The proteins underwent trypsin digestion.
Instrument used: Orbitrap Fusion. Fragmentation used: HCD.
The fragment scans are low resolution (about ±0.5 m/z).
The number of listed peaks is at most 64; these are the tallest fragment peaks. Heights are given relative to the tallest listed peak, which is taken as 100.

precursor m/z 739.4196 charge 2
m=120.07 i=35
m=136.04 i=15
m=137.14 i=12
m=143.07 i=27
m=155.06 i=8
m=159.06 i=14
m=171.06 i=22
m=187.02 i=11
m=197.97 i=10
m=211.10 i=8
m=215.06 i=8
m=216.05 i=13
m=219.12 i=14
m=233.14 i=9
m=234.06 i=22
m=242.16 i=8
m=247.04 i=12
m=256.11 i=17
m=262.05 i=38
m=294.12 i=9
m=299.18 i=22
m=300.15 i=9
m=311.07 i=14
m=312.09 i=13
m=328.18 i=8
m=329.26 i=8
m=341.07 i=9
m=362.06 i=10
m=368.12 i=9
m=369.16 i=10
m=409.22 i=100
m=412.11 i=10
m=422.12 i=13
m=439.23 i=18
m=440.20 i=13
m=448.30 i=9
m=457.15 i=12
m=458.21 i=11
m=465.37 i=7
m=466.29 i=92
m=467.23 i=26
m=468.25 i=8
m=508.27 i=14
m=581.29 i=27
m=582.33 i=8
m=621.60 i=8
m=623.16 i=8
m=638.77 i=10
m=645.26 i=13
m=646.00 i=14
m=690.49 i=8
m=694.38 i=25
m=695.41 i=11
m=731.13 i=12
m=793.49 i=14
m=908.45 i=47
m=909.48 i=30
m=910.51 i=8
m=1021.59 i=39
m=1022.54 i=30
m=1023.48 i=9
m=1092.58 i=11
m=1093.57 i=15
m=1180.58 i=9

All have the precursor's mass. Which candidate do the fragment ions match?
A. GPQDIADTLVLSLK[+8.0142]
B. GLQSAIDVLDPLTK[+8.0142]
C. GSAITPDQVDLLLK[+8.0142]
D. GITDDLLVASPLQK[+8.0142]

B = GLQSAIDVLDPLTK[+8.0142]. The matched b and y ions number 4 for A, 13 for B, 3 for C and 2 for D.

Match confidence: high, 99%
Peaks accounted for:
ion	m/z
y1	155.06
y2	256.11
y4	466.29
y5	581.29
y6	694.38
y7	793.49
y8	908.45
y9	1021.59
y10	1092.58
b2	171.06
b3	299.18
b5	457.15
y4-H2O	448.30
b4-H2O	368.12
b5-H2O	439.23
a2	143.07
b4-NH3 or y3	369.16
y4 isotope	467.23
y5 isotope	582.33
y6 isotope	695.41
y8 isotope	909.48
y9 isotope	1022.54